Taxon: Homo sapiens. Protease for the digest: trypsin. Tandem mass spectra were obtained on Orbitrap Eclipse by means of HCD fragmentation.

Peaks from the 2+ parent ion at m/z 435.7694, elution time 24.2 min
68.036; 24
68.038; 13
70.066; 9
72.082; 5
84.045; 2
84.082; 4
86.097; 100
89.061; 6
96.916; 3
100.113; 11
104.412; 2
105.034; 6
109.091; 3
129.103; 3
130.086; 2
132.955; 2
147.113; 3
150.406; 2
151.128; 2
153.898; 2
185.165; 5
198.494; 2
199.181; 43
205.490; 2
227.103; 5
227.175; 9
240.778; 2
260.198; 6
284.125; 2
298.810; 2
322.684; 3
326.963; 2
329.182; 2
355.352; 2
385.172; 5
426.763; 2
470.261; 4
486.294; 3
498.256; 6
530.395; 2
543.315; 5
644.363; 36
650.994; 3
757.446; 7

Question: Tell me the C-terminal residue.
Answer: Lysine (K).

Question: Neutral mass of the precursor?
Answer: A neutral mass of 869.524 Da follows from (m/z − 1.00728) × 2.

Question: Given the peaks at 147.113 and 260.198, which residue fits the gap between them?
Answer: The gap amounts to 113.085; the matching residue is leucine or isoleucine (L/I) at residue mass 113.084.

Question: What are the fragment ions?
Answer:
- 147.113: y(1)
- 260.198: y(2)
- 486.294: y(4)
- 543.315: y(5)
- 644.363: y(6)
- 322.684: y(6)++
- 757.446: y(7)
- 227.175: b(2)
- 129.103: y(1)-H2O
- 130.086: y(1)-NH3
- 199.181: a(2)
- 426.763: parent-H2O++
- 227.103: PE internal
- 284.125: GPE internal
- 385.172: TGPE internal
- 70.066: Imm-P
- 84.045: Imm-E-H2O
- 84.082: Imm-K-NH3
- 86.097: Imm-L/I

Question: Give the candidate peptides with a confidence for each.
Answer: IITGPEIK - 99%

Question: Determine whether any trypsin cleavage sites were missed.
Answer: Missed cleavages: none.